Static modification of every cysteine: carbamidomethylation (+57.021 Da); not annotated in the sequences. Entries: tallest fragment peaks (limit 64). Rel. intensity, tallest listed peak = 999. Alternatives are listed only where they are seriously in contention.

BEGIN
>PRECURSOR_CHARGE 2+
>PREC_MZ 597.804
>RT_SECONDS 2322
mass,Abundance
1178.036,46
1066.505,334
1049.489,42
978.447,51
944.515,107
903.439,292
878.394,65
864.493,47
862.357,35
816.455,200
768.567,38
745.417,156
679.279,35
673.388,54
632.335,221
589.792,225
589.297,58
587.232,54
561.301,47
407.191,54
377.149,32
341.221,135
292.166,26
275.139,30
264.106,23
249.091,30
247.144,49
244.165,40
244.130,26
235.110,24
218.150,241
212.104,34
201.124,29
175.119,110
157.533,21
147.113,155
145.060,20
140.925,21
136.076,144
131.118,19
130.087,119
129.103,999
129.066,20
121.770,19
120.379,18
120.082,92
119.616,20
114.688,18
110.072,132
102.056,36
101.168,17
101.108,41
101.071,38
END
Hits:
1. KYDDLNEVAK	near certain
Fragment assignments: a1 = 101.108; immonium E = 102.056; y1-H2O = 129.103; y1-NH3 = 130.087; immonium Y = 136.076; y1 = 147.113; y2-NH3 = 201.124; y2 = 218.150; b2-NH3 = 275.139; b2 = 292.166; b3 = 407.191; parent-NH3^2 = 589.297; y6 = 673.388; b7 = 878.394; y8 = 903.439; y9-NH3 = 1049.489; y9 = 1066.505

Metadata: Taxonomy: Drosophila melanogaster. The sample: strain: w1118; material: sperm from seminal vesicles; time: 7 days old; medium: cornmeal medium. Protein cleavage by trypsin. MS used: Q Exactive.